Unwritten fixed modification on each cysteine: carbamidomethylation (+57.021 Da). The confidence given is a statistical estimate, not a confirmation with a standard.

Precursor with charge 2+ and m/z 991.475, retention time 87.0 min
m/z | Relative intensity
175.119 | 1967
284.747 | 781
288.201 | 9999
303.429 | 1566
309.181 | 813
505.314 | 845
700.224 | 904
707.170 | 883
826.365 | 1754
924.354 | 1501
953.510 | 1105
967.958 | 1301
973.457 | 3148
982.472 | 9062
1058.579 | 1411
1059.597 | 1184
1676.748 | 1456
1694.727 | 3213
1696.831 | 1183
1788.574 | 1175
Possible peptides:
* FLDTCQSIQTANEWLR (confidence 0.60)
Matched peaks:
* 175.119 = y1
* 288.201 = y2
* 982.472 = precursor-H2O++
* 1676.748 = b14-H2O
* 1694.727 = b14

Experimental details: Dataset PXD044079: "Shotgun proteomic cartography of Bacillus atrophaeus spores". This sample is of Bacillus atrophaeus ATCC 9372 origin. Sample details: strain: ATCC 9372; material: spores; extract: SDS-PAGE single band, trypsin digest. The proteins underwent trypsin digestion. The instrument was Q Exactive HF.